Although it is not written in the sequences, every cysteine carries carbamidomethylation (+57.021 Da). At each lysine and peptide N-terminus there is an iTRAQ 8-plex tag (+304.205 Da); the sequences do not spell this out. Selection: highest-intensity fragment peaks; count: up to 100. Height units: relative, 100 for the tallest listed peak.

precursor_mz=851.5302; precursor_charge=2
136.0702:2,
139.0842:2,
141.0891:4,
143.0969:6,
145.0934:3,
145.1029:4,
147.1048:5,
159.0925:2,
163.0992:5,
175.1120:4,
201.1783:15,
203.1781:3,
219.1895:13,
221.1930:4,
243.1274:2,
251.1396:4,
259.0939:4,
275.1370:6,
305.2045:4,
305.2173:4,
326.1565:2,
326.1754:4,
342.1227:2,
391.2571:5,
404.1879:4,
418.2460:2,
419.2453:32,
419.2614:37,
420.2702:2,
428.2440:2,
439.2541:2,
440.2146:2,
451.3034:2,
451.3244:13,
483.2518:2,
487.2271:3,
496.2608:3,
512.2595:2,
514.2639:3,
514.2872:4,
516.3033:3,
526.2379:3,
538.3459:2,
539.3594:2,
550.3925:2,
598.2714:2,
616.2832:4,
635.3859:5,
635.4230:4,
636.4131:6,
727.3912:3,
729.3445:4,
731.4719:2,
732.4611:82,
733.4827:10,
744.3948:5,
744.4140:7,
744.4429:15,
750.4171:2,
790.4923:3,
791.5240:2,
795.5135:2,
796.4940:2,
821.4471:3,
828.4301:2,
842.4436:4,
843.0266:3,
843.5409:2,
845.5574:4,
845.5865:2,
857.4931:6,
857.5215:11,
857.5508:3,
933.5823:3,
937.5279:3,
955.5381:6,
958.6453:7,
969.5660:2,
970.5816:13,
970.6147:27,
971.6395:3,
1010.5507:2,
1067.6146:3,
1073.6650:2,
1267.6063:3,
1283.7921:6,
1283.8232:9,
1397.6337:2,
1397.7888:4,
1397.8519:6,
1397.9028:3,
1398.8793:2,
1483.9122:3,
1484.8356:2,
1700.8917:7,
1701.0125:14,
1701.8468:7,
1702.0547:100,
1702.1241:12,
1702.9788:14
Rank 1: NPLDLLPPSK [high]
Modified residues: only the fixed ones
Formula: C64[13C]14H132N18[15N]2O21
Cleavages seen: 8 of 9
Measured neutral mass: 1701.046 Da
Residues the ladder does not order: none
Peak identities: 451.3244 y1; 538.3459 y2; 732.4611 y4; 1073.6650 y7; 1283.7921 y9; 419.2614 b1; 516.3033 b2; 744.4140 b4; 857.4931 b5; 970.5816 b6; 727.3912 b4-NH3; 391.2571 a1; 439.2541 internal-PLDL

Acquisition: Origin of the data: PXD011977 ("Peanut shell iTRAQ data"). Derived from Arachis hypogaea. Experimental condition: run type: fraction series; material: shell; extract: high-pH reversed-phase peptide fraction; itraq channels: mixed treatment conditions. The proteins were cleaved with trypsin. The mass spectrometer used for acquisition was TripleTOF 5600.